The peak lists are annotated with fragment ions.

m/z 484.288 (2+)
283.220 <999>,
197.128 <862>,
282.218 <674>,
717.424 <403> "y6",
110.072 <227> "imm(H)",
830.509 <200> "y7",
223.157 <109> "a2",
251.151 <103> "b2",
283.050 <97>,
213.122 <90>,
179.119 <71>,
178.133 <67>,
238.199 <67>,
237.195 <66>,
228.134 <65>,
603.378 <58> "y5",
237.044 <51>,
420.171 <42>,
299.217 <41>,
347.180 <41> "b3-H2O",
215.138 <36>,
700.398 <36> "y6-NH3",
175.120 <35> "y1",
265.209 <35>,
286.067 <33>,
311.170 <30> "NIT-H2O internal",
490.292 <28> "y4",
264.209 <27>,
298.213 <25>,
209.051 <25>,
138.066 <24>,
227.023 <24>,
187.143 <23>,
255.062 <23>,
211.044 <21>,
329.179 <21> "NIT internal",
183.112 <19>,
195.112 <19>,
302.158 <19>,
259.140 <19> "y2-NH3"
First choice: HLNITLTR
Estimated confidence: 99%
Other contenders: none
Modified residues: none
Formula: C42H74N14O12
Monoisotopic mass: 966.5611 Da
Backbone bonds with an ion: 5 of 7
Residues the ladder does not order: T5-T7

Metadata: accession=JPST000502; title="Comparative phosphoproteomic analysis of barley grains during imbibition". Recorded for this sample: organism: Hordeum vulgare; strain: Golden Promise; material: embryo; extract: phosphopeptide enrichment (HAMMOC, titania). Peptides were produced with trypsin as the protease. Instrument used: TripleTOF 5600.